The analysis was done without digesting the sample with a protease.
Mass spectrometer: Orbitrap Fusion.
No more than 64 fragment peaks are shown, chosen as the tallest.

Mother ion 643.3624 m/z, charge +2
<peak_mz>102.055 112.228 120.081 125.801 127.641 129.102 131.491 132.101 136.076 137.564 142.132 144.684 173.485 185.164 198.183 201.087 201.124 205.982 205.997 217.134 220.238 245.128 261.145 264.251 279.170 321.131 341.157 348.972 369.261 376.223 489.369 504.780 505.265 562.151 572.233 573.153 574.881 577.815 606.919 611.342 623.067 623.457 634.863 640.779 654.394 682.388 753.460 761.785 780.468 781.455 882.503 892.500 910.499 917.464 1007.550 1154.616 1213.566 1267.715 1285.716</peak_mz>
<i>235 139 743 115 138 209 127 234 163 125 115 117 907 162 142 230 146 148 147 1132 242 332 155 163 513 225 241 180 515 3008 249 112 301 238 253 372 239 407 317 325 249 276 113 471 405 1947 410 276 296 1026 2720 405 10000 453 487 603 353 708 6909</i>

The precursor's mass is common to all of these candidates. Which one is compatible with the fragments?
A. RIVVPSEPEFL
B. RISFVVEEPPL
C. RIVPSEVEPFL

Best fit: C
Matching the b and y ions to the spectrum gives 9 for A, 3 for B and 12 for C.

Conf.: confident, 99%
Explained peaks:
102.06: imm(E)
120.08: imm(F)
132.10: y1
217.13: internal PF-CO
245.13: internal PF
279.17: y2
369.26: b3
376.22: y3
505.27: y4
577.82: b10++
654.39: a6
682.39: b6
753.46: a7
781.46: b7
882.50: a8
910.50: b8
917.46: y8
1007.55: b9
1154.62: b10
1285.72: parent